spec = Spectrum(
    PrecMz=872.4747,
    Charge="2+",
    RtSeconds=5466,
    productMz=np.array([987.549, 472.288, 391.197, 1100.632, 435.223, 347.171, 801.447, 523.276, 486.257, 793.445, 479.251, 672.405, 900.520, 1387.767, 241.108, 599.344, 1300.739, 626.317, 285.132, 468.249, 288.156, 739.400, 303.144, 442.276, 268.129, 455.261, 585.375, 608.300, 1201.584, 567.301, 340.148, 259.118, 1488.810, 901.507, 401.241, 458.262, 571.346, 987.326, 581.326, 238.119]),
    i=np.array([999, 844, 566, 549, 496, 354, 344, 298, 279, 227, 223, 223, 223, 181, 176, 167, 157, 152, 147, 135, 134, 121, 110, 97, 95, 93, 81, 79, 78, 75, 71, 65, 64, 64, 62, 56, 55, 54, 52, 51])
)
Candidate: GTPTSK[Lactyl]ISVESIPSLR
Chance of being right: 0.90
Elemental formula: C75H130N20O27 | Monoisotopic mass: 1742.9414 Da | Explained intensity: 59% | Bonds covered: 10 of 15 | Protein's organism: Homo sapiens | Neutral mass: 1742.935 Da | Order not shown by the fragments: G1-T2, P3-T4, P13-R16
Annotation: 238.119 (b3-H2O+) | 288.156 (SK[Lactyl] internal) | 401.241 (SK[Lactyl]I internal) | 455.261 (y4-NH3+) | 472.288 (y4+) | 486.257 (PTSK[Lactyl] internal) | 585.375 (y5+) | 599.344 (PTSK[Lactyl]I internal) | 626.317 (b6-H2O+) | 672.405 (y6+) | 739.400 (b7-H2O+) | 793.445 (y14++) | 801.447 (y7+) | 900.520 (y8+) | 987.549 (y9+) | 1100.632 (y10+) | 1300.739 (y11+) | 1387.767 (y12+)

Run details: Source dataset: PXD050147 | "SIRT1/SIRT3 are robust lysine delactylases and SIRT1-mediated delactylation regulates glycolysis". Source organism: Homo sapiens. Conditions of this sample: strain: HepG2; material: cells; health: hepatoblastoma; genotype: wild type; extract: lysine lactylation peptide enrichment (pan anti-Kla). Enzymatic digestion was performed using trypsin. Instrument: Q Exactive HF (fragmentation by HCD).